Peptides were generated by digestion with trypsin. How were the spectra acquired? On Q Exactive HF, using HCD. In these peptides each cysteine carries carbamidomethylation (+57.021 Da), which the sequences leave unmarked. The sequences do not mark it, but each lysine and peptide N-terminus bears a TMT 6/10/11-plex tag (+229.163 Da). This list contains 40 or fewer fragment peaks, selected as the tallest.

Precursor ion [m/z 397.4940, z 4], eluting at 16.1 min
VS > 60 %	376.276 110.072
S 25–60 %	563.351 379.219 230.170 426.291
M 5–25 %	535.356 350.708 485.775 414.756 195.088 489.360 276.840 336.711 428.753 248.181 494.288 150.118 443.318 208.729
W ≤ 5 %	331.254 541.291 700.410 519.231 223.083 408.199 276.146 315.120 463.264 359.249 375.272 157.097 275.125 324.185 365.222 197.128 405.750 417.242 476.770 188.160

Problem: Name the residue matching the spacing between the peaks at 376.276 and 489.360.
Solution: The gap comes to 113.084. The residue that fits is leucine or isoleucine (L/I), residue mass 113.084.

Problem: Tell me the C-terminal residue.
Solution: It is lysine (K).

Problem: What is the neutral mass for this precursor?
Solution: First m/z − 1.00728, then × 4: 1585.947 Da.

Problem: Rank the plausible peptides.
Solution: PVHHGVNQLK, 0.99

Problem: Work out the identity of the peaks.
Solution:
376.276 y1
489.360 y2
426.291 b2
563.351 b3
700.410 b4
350.708 b4(2+)
379.219 b5(2+)
428.753 b6(2+)
485.775 b7(2+)
324.185 b7(3+)
359.249 y1-NH3
476.770 b7-H2O(2+)
541.291 b8-NH3(2+)
535.356 a3
157.097 internal GV
195.088 internal HG
275.125 internal HH
408.199 internal HGVN
110.072 immonium H
230.170 intact tag

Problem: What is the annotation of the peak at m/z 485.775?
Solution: Identity of m/z 485.775: b7(2+) - the first 7 residues (PVHHGVN), charge 2+.

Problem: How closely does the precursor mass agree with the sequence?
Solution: The error is +0.7 ppm, given a calculated m/z of 397.4937.